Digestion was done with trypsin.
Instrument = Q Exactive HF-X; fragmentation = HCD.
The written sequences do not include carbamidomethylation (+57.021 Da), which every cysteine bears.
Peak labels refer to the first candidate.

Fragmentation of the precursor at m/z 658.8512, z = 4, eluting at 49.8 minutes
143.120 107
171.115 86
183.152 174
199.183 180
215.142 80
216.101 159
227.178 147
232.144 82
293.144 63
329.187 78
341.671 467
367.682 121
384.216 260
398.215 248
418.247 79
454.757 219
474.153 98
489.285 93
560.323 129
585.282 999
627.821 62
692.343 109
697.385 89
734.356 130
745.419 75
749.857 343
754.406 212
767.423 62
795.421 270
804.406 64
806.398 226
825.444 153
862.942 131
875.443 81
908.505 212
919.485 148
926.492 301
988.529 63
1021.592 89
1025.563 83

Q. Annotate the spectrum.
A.
232.144 y2
418.247 y4
489.285 y5
560.323 y6
697.385 y7
754.406 y8
825.444 y9
926.492 y10
1025.563 y11
627.821 y13(2+)
692.343 y14(2+)
749.857 y15(2+)
806.398 y16(2+)
862.942 y17(2+)
919.485 y18(2+)
585.282 b6
293.144 b6(2+)
341.671 b7(2+)
795.421 b8
398.215 b8(2+)
908.505 b9
454.757 b9(2+)
1021.592 b10
767.423 a8
199.183 int. IL-CO
227.178 int. IL
329.187 int. VTAG
474.153 int. DEND

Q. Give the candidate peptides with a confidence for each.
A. ARGDANPILLIDENDVTAGHAASVGR (95%)

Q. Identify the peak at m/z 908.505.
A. The peak at m/z 908.505 comes from b9, that is, the first 9 residues (ARGDANPIL), charge 1+.